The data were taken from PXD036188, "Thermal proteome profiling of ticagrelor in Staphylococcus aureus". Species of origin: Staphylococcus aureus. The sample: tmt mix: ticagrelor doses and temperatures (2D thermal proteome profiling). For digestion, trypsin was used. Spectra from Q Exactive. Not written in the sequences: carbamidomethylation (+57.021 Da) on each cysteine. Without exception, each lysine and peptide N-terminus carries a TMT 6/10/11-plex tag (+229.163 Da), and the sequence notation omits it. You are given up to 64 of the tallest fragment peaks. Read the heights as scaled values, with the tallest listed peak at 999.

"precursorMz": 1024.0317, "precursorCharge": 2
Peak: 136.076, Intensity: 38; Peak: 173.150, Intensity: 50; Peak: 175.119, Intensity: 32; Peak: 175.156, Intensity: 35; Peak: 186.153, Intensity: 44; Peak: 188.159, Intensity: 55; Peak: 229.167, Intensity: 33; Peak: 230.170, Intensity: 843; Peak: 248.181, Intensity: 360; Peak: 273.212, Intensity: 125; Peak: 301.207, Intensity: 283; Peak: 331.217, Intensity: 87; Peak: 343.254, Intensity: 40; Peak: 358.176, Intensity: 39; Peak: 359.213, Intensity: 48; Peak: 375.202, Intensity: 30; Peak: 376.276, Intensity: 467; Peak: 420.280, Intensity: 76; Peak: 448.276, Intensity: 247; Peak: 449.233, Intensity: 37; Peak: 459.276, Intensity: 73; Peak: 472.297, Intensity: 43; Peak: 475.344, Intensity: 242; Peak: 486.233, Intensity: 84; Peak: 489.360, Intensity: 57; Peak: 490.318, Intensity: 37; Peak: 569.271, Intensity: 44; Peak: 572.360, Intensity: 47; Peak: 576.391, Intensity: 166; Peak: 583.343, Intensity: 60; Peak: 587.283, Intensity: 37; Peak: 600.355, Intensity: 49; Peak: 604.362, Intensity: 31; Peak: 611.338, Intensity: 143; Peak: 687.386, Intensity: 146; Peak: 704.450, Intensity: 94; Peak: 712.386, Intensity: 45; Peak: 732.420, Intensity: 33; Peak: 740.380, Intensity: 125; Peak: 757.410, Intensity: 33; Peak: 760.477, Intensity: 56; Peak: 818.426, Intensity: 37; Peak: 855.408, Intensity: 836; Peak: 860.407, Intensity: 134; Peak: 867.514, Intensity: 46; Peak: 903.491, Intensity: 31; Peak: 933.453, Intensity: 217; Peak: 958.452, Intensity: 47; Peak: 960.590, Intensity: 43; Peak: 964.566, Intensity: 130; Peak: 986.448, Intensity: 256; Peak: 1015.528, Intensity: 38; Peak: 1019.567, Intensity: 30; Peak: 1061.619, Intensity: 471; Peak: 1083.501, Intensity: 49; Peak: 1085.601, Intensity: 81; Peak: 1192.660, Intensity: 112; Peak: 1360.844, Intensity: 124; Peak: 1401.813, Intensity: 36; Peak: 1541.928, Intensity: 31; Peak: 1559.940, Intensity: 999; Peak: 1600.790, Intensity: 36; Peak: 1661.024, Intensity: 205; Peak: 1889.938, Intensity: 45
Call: AFYEDMPPYQTVK
Est. probability: 0.99
Mods: only the fixed ones | Mass error: -2.4 ppm | Matched intensity: 59% | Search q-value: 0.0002 | Measured neutral mass: 2046.049 Da
Fragment ions: 136.08 immonium Y, 230.17 whole tag, 273.21 a1, 301.21 b1, 358.18 internal PPY, 376.28 y1, 420.28 a2, 448.28 b2, 475.34 y2, 486.23 internal PPYQ, 576.39 y3, 583.34 a3, 587.28 internal PPYQT, 611.34 b3, 704.45 y4, 712.39 a4, 740.38 b4, 855.41 b5, 867.51 y5, 958.45 a6, 964.57 y6, 986.45 b6, 1015.53 precursor-NH3^2, 1061.62 y7, 1083.50 b7, 1192.66 y8